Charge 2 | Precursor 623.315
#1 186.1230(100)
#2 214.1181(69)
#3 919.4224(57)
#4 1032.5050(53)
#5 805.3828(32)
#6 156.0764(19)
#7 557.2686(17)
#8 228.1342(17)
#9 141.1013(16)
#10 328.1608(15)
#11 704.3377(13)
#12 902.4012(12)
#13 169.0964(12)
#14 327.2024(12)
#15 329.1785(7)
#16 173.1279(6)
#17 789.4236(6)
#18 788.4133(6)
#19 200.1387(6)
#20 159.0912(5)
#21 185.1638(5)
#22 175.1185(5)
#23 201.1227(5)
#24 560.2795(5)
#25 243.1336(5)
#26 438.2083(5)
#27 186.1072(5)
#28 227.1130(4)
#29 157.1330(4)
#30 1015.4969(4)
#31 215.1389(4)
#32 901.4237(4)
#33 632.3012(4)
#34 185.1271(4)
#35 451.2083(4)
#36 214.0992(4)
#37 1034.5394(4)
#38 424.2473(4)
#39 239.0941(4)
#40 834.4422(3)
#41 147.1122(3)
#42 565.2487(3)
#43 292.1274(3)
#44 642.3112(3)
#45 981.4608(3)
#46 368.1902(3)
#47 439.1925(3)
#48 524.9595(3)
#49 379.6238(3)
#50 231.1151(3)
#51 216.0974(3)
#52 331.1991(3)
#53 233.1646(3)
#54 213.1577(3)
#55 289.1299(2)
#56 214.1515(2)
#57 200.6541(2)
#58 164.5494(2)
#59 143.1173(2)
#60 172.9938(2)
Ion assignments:
156.0764	y1
227.1130	y2
328.1608	y3
557.2686	y5
704.3377	y6
805.3828	y7
919.4224	y8
1032.5050	y9
214.1181	b2
327.2024	b3
438.2083	y4-H2O
439.1925	y4-NH3
902.4012	y8-NH3
451.2083	y8-H2O++
186.1230	a2
185.1638	int(VI-CO)
200.1387	int(IN-CO)
213.1577	int(VI)
216.0974	int(NT)
228.1342	int(IN)
329.1785	int(INT)
Candidate: NVINTFTQTAH
Probability correct: 99%
Modifications: none
Formula: C54H84N16O18
Calculated mass: 1244.6149 Da
Share of listed intensity explained: 73%
Cleavages seen: 8 of 10
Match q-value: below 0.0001
From protein: NADPH:adrenodoxin oxidoreductase, mitochondrial (FDXR, P22570)
Protein's organism: Homo sapiens
Order not shown by the fragments: N1-V2, T7-Q8

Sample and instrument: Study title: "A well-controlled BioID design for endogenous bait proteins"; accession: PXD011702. Organism: Homo sapiens. Experimental condition: strain: HCT116; material: cells; treatment: doxorubicin and biotin; dose: doxorubicin 1 µM; biotin 50 µM; time: 24 h; medium: McCoy's 5A with dialyzed FBS; extract: streptavidin enrichment of biotinylated proteins. The peptides result from digestion with trypsin. MS instrument: Q Exactive. Note that fragments of known charge are reported as if singly charged.